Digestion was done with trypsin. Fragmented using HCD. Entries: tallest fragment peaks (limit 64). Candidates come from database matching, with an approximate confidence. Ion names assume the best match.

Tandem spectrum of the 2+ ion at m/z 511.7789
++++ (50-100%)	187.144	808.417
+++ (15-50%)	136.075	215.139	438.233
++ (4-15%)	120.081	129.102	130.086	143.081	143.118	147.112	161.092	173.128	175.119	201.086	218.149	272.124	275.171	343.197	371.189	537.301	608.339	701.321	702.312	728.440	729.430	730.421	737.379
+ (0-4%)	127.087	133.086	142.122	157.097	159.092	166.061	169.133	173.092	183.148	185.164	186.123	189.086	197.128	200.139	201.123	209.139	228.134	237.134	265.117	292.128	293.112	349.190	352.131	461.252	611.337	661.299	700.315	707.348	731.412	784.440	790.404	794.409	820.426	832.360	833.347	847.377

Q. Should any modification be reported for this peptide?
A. Yes. On the peptide: deamidation on Q4.

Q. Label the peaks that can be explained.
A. 147.11 y1; 218.15 y2; 275.17 y3; 438.23 y4; 537.30 y5; 608.34 y6; 737.38 y7; 808.42 y8; 461.25 y9²⁺; 215.14 b2; 129.10 y1-H2O; 130.09 y1-NH3; 200.14 y2-H2O; 201.12 y2-NH3; 197.13 b2-H2O; 187.14 a2; 173.09 AQ[+0.9840]-CO internal; 201.09 AQ[+0.9840] internal; 272.12 AQ[+0.9840]A internal; 292.13 YGA internal; 371.19 AQ[+0.9840]AV internal; 136.08 imm. Y

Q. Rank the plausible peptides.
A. TIAQ[+0.9840]AVYGAK
Confidence: 0.99

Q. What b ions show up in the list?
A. b2.

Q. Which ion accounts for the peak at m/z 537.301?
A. m/z 537.301 is labelled y5, which refers to the last 5 residues (VYGAK), charge 1+.

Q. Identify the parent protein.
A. Monofunctional C1-tetrahydrofolate synthase, mitochondrial (MTHFD1L, Q6UB35), residues 871 to 880.